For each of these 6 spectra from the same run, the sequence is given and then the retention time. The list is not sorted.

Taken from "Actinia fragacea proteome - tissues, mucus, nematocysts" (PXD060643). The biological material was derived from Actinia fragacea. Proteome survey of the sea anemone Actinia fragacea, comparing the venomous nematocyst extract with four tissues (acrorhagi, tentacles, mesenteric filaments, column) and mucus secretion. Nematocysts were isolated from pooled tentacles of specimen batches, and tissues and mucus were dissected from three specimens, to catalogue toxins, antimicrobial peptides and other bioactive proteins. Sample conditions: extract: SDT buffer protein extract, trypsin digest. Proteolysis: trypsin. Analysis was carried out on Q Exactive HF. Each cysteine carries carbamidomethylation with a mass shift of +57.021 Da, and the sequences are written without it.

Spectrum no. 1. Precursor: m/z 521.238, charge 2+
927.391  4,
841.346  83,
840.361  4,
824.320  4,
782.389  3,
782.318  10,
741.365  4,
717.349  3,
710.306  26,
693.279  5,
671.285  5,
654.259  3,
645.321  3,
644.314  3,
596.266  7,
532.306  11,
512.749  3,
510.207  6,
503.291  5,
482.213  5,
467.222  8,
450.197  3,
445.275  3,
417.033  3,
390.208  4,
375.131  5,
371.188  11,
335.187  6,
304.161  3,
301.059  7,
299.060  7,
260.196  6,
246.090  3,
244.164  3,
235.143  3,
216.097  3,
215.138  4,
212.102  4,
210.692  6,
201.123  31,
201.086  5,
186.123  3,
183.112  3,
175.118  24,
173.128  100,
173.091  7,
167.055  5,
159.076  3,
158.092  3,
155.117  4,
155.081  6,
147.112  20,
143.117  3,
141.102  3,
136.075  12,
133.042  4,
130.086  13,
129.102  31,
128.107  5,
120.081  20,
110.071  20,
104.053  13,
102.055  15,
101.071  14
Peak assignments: {"y1": 175.118, "y2": 304.161, "y3": 467.222, "y4": 596.266, "y5": 710.306, "y6": 841.346, "b2": 201.123, "y1-NH3": 158.092, "y3-NH3": 450.197, "y5-NH3": 693.279, "y6-NH3": 824.320, "b2-H2O": 183.112, "a2": 173.128, "internal MN": 246.090, "internal MNE": 375.131, "Imm-E": 102.055, "Imm-M": 104.053, "Imm-Y": 136.075}
ID: TVMNEYER - 99%
RT (min): 19.4

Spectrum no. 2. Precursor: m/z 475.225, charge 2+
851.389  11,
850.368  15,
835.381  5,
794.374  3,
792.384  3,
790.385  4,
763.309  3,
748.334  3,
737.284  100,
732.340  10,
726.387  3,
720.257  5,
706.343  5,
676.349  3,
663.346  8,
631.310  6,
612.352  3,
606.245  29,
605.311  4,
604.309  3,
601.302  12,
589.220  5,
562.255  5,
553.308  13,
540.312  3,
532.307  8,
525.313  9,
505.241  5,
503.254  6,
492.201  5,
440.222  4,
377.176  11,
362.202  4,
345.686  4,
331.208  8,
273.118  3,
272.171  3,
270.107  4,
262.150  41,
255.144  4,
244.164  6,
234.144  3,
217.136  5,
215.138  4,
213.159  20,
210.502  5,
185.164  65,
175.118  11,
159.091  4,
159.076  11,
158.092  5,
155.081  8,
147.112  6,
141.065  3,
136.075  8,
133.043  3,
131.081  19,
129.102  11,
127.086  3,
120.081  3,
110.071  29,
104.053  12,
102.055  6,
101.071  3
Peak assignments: {"y1": 175.118, "y2": 262.150, "y3": 377.176, "y4": 492.201, "y5": 606.245, "y6": 737.284, "y7": 850.368, "b2": 213.159, "y1-NH3": 158.092, "y5-NH3": 589.220, "y6-NH3": 720.257, "a2": 185.164, "Imm-M": 104.053}
ID: VIMNDDSR - 99%
RT (min): 13.8

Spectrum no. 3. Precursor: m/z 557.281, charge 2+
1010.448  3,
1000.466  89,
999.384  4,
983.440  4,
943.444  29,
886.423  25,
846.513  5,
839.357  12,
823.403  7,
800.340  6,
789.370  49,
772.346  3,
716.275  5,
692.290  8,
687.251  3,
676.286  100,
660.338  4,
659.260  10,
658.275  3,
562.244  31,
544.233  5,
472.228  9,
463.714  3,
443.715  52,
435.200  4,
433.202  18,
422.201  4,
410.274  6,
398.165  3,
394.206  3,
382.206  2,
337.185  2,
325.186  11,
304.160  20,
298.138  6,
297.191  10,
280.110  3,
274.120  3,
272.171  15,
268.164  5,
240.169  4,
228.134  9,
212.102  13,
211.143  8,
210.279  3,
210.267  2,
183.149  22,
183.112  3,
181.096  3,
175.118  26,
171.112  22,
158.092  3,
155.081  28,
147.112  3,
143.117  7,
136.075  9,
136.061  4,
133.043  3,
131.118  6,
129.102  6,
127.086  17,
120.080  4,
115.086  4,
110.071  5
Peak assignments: {"y1": 175.118, "y2": 304.160, "y3": 433.202, "y4": 562.244, "y5": 676.286, "y6": 789.370, "y7": 886.423, "y7(2+)": 443.715, "y8": 943.444, "y8(2+)": 472.228, "y9": 1000.466, "b2": 171.112, "b3": 228.134, "b4": 325.186, "y1-NH3": 158.092, "y4-H2O": 544.233, "y5-H2O": 658.275, "y5-NH3": 659.260, "y6-NH3": 772.346, "y7-NH3(2+)": 435.200, "y8-NH3(2+)": 463.714, "y9-NH3": 983.440, "a2": 143.117, "a4": 297.191, "internal GP-CO": 127.086, "internal GP": 155.081, "internal PL-CO": 183.149, "internal PL": 211.143, "internal GGP": 212.102, "internal GPL": 268.164, "internal GPLN": 382.206}
ID: LGGPLNEEER - 99%
RT (min): 23.2

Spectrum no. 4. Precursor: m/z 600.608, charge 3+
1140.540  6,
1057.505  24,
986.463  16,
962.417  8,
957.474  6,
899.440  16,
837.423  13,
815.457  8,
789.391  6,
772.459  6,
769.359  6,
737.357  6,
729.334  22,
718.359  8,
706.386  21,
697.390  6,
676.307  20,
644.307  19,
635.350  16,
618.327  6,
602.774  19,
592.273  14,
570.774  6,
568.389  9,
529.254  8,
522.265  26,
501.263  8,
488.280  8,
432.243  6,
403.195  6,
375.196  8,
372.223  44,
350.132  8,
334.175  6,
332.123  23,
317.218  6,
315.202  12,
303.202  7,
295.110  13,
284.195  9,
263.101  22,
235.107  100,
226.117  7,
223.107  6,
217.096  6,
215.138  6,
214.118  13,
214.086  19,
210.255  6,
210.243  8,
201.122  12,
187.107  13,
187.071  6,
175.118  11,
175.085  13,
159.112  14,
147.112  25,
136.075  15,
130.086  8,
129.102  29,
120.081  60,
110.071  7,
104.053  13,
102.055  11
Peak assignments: {"y1": 147.112, "y3": 303.202, "y4": 432.243, "y5": 592.273, "y6": 729.334, "y8": 899.440, "y9": 986.463, "y10": 1057.505, "y10(2+)": 529.254, "y11(2+)": 602.774, "y12(2+)": 676.307, "y14(2+)": 769.359, "b2": 263.101, "b3": 350.132, "y1-H2O": 129.102, "y1-NH3": 130.086, "y11-CH4SO": 1140.540, "y11-CH4SO(2+)": 570.774, "y12-CH4SO(2+)": 644.307, "y14-CH4SO(2+)": 737.357, "b3-H2O": 332.123, "a2": 235.107, "internal SV-CO": 159.112, "internal EG": 187.071, "internal SV": 187.107, "internal FM[Oxidation]": 295.110, "internal FSV": 334.175, "Imm-E": 102.055, "Imm-M": 104.053, "Imm-H": 110.071, "Imm-F": 120.081}
ID: DFSVFM[Oxidation]ASGIHCEGVK - 99%
RT (min): 48.9

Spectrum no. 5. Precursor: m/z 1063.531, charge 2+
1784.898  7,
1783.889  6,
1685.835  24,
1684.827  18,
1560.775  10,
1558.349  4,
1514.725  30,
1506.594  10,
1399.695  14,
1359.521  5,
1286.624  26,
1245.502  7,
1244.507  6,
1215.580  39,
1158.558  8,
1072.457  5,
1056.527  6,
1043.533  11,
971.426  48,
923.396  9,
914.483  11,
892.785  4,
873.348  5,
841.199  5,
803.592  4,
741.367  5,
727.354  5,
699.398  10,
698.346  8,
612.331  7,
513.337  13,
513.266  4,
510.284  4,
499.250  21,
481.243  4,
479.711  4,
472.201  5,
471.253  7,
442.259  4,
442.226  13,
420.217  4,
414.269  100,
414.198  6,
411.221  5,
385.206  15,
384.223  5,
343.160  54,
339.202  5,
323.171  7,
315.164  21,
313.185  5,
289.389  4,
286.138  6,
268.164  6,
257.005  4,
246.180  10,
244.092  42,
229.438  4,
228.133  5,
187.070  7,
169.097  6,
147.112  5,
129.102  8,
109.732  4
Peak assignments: {"y1": 147.112, "y2": 246.180, "y4": 414.269, "y5": 513.337, "y7": 699.398, "y9": 914.483, "y10": 1043.533, "y11": 1158.558, "y12": 1215.580, "y13": 1286.624, "y14": 1399.695, "y15": 1514.725, "y17": 1684.827, "y18": 1783.889, "b2": 187.070, "b3": 244.092, "b4": 343.160, "b5": 442.226, "b6": 499.250, "b7": 612.331, "b8": 727.354, "y1-H2O": 129.102, "b6-H2O": 481.243, "a4": 315.164, "a6": 471.253, "internal PA": 169.097, "internal AGV": 228.133, "internal VPA": 268.164, "internal GID": 286.138, "internal GVVG": 313.185, "internal VGID": 385.206, "internal QGEV": 414.198, "y17+i": 1685.835, "y18+i": 1784.898}
ID: DAGVVGIDLAGDESQGEVPAVK - 99%
RT (min): 60.1

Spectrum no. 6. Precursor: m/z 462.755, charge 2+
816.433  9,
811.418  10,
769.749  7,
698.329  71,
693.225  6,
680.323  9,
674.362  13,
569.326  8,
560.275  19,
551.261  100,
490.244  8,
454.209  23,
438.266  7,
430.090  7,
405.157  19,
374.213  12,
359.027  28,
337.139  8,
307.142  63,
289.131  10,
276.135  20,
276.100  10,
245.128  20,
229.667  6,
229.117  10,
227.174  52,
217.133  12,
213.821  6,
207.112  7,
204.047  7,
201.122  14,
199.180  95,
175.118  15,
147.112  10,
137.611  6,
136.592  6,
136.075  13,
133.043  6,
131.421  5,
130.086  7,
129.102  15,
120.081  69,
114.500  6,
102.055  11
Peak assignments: {"y1": 147.112, "y2": 307.142, "y3": 454.209, "y4": 551.261, "y4(2+)": 276.135, "y5": 698.329, "y6": 811.418, "b2": 227.174, "y1-H2O": 129.102, "y1-NH3": 130.086, "y2-H2O": 289.131, "a2": 199.180, "internal FP-CO": 217.133, "internal FP": 245.128, "internal PFC": 405.157, "Imm-F": 120.081, "Imm-C(cam)": 133.043}
ID: ILFPFCK - 99%
RT (min): 55.2